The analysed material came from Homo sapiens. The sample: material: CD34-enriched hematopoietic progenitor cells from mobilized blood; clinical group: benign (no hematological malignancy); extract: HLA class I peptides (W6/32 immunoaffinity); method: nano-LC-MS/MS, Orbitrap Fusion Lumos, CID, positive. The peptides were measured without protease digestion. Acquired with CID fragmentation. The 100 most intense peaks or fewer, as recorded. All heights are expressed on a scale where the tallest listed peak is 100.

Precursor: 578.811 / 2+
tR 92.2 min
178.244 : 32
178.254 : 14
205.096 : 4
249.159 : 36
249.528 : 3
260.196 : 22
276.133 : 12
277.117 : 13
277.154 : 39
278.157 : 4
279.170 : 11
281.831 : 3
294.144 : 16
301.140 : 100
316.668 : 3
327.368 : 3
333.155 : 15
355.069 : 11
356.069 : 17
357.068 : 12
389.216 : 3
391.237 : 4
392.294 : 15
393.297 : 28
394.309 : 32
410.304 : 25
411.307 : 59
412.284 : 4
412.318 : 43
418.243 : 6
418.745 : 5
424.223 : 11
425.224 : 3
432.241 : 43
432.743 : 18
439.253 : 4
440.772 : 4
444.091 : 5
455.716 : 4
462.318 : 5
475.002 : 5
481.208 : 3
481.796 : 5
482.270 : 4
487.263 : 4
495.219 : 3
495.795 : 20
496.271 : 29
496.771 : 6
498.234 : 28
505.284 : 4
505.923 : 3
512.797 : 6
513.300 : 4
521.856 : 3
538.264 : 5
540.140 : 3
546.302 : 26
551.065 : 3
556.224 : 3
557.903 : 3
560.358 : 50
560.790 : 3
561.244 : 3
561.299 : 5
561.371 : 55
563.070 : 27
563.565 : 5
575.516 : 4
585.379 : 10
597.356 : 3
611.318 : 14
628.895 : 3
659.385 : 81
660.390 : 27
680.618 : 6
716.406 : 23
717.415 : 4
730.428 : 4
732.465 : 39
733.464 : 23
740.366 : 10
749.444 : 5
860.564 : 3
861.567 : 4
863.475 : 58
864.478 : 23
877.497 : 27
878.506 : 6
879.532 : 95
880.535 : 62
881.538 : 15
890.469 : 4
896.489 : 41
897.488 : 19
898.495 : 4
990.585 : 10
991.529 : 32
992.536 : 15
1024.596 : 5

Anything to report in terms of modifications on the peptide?
No reportable modification.

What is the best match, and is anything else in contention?
REFLLGFQF [confident]

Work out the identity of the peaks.
- y2-H2O, 276.133
- y2-NH3, 277.117
- y2, 294.144
- int GFQ, 333.155
- b7^2+, 432.241
- b7^2+ 13C, 432.743
- y4-NH3, 481.208
- b8-H2O^2+, 487.263
- b8^2+, 496.271
- b8^2+ 13C, 496.771
- y4, 498.234
- b4, 546.302
- y5, 611.318
- b5, 659.385
- b5 13C, 660.390
- b6, 716.406
- b6 13C, 717.415
- b7, 863.475
- b7 13C, 864.478
- b8, 991.529
- b8 13C, 992.536
Probable co-eluting peptide: IYFPYVLKI, 2+, precursor 578.34. Ions: y2 260.196, b2 277.154, b3 424.223, y6 732.465, y7 879.532, b7 896.489